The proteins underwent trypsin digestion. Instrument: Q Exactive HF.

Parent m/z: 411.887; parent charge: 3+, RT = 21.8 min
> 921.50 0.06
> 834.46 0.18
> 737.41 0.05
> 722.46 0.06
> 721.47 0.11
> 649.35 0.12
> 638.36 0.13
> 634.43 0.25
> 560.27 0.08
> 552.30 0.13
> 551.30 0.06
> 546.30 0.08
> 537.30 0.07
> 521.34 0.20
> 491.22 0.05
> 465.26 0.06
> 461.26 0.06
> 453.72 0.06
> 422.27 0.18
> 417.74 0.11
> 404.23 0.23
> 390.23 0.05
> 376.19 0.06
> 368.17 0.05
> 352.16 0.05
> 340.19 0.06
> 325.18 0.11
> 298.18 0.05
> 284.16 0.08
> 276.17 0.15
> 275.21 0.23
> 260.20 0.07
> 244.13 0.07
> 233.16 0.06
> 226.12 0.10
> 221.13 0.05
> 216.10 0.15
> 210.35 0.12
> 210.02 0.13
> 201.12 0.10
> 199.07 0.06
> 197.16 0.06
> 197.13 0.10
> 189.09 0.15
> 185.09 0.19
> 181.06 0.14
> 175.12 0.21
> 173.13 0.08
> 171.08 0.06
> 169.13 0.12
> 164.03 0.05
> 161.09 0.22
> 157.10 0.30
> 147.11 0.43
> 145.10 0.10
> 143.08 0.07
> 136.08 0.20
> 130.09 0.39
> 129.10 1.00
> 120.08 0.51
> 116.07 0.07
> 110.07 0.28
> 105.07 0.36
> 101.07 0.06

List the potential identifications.
- SQPSPVTFDKK, very high

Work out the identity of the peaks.
129.10 = y1-H2O, 120.08 = imm F, 147.11 = y1, 130.09 = y1-NH3, 275.21 = y2, 834.46 = y7, 216.10 = b2, 417.74 = y7 2+, 560.27 = int. PVTFD, 284.16 = int. SPV, 537.30 = y4, 340.19 = y9 3+, 101.07 = imm Q, 461.26 = y8 2+, 921.50 = y8, 199.07 = b2-NH3, 390.23 = y3, 737.41 = y6, 298.18 = int. PVT